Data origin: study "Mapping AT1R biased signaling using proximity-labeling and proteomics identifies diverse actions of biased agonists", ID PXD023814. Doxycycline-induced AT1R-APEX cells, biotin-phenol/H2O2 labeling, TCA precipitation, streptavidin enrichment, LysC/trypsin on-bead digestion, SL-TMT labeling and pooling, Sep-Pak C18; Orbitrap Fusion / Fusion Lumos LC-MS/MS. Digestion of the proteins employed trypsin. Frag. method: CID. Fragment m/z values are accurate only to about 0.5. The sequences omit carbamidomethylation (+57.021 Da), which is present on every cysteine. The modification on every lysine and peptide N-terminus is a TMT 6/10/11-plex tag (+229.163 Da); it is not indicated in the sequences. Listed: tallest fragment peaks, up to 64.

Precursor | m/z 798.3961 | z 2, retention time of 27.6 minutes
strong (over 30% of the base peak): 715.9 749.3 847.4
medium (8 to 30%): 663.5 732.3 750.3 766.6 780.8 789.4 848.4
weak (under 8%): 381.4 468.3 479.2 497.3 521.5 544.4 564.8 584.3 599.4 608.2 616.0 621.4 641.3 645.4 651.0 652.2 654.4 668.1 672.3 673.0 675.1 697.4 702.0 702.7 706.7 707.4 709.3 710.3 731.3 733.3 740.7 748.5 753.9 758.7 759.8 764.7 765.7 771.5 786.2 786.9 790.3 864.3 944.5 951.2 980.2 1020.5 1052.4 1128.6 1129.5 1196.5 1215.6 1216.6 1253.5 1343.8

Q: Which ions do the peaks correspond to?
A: 749.3 (y7), 864.3 (y8), 1052.4 (y10), 544.4 (b4), 645.4 (b5), 732.3 (b6), 847.4 (b7), 944.5 (b8), 1128.6 (b10), 1215.6 (b11), 1343.8 (b12), 731.3 (y7-H2O), 789.4 (prec-H2O++), 733.3 (b6 isotope), 750.3 (y7 isotope), 848.4 (b7 isotope), 1129.5 (b10 isotope), 1216.6 (b11 isotope)

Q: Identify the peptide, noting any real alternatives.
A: LGGSTSDPPSSQSF (prob. 99%)

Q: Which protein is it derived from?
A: Beta-1-syntrophin (SNTB1, Q13884), residues 222 to 235.

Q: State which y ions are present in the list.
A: y7, y8 and y10.

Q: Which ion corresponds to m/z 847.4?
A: The peak at m/z 847.4 is b7: the first 7 residues (LGGSTSD), charge 1+.